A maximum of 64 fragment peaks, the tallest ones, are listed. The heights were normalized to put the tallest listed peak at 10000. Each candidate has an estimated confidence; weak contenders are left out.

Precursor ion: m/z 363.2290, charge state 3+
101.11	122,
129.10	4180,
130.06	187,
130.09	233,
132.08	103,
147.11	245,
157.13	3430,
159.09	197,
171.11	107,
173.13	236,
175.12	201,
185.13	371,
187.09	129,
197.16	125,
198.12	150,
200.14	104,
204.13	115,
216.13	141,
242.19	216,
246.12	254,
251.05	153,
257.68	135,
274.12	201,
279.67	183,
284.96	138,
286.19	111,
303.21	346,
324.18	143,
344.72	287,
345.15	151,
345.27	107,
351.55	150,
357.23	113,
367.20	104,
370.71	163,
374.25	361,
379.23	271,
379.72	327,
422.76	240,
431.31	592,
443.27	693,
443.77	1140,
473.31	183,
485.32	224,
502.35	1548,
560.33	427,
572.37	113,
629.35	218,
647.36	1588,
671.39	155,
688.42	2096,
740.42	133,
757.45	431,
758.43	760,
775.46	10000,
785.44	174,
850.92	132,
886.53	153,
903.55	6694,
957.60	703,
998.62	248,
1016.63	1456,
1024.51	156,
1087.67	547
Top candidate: AIKSWAKRK [99%]
Monoisotopic mass: 1086.6662 Da | Share of listed intensity explained: 84% | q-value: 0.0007 | Protein's organism: Homo sapiens
Peak annotations:
101.11	122 (imm(K)),
129.10	4180 (y1-H2O),
130.06	187 (?),
130.09	233 (y1-NH3),
132.08	103 (?),
147.11	245 (y1),
157.13	3430 (a2),
159.09	197 (imm(W)),
171.11	107 (?),
173.13	236 (?),
175.12	201 (?),
185.13	371 (b2),
187.09	129 (?),
197.16	125 (?),
198.12	150 (internal KS-H2O),
200.14	104 (internal AK),
204.13	115 (?),
216.13	141 (internal KS),
242.19	216 (internal IK),
246.12	254 (internal SW-CO),
251.05	153 (?),
257.68	135 (?),
274.12	201 (internal SW),
279.67	183 (?),
284.96	138 (?),
286.19	111 (y2-NH3),
303.21	346 (y2),
324.18	143 (?),
344.72	287 (y5++),
345.15	151 (internal SWA),
345.27	107 (?),
351.55	150 (?),
357.23	113 (p-H2O+++),
367.20	104 (?),
370.71	163 (?),
374.25	361 (?),
379.23	271 (y6-H2O++),
379.72	327 (y6-NH3++),
422.76	240 (?),
431.31	592 (y3),
443.27	693 (y7-H2O++),
443.77	1140 (y7-NH3++),
473.31	183 (?),
485.32	224 (y4-NH3),
502.35	1548 (y4),
560.33	427 (?),
572.37	113 (?),
629.35	218 (?),
647.36	1588 (?),
671.39	155 (y5-NH3),
688.42	2096 (y5),
740.42	133 (?),
757.45	431 (y6-H2O),
758.43	760 (y6-NH3),
775.46	10000 (y6),
785.44	174 (?),
850.92	132 (?),
886.53	153 (?),
903.55	6694 (y7),
957.60	703 (?),
998.62	248 (y8-H2O),
1016.63	1456 (y8),
1024.51	156 (?),
1087.67	547 (p)

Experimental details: Sampled organism(s): Homo sapiens. Sample details: strain: Jurkat; material: cells; health: T-cell acute lymphoblastic leukemia; treatment: lysis with sodium deoxycholate; dose: 0.25% (w/v); extract: HLA class I immunoprecipitation (W6/32); fraction: pooled odd fractions. Sample preparation did not include digestion with a protease. Instrument: Orbitrap Fusion Lumos.